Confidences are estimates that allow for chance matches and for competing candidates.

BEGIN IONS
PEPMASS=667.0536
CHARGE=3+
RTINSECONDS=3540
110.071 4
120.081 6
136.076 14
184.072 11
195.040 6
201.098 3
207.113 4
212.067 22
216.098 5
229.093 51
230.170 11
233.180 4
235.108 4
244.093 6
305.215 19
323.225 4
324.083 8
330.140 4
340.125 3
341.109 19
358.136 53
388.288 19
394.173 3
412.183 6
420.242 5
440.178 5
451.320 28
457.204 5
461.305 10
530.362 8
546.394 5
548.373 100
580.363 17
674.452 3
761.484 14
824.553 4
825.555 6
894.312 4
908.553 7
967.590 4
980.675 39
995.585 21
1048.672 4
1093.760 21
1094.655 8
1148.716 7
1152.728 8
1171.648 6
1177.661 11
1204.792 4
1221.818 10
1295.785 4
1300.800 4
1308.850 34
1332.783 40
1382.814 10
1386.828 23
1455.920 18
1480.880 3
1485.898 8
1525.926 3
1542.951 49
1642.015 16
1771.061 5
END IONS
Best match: NNEVSFSQIK[TMTpro]PK[TMTpro], 99%
Molecular formula: C77[13C]14H149N19[15N]4O26; Monoisotopic mass: 1998.1395 Da; Backbone bonds with an ion: 10 of 11; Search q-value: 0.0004; Source protein: protein-tyrosine-phosphatase (Ptprj, A0A0G2JXZ9); Species: Rattus norvegicus; Order not fixed by the main ion series: none
Assigned peaks: 120.081: imm. F, 201.098: a2, 207.113: internal-SF-CO, 212.067: b2-NH3, 216.098: internal-SQ, 229.093: b2, 235.108: internal-SF, 244.093: internal-NE, 305.215: whole tag, 330.140: a3, 340.125: b3-H2O, 341.109: b3-NH3, 358.136: b3, 440.178: b4-NH3, 451.320: y1, 457.204: b4, 530.362: y2-H2O, 546.394: internal-IK[TMTpro], 548.373: y2, 674.452: internal-QIK[TMTpro], 761.484: internal-SQIK[TMTpro], 980.675: y3, 1093.760: y4, 1204.792: y5-NH3, 1221.818: y5, 1308.850: y6, 1455.920: y7, 1525.926: y8-NH3, 1542.951: y8, 1642.015: y9, 1771.061: y10

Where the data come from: Origin (species): Rattus norvegicus. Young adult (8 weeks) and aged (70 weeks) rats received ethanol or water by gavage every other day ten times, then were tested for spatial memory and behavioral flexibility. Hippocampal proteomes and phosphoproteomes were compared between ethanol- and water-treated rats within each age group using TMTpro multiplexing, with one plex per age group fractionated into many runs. Recorded for this sample: material: hippocampus; time: young adult (8 weeks old at start); tmt mix: ethanol gavage and water gavage rats; fraction: 5. Proteins were cut into peptides with trypsin. The instrument in this experiment was Q Exactive HF.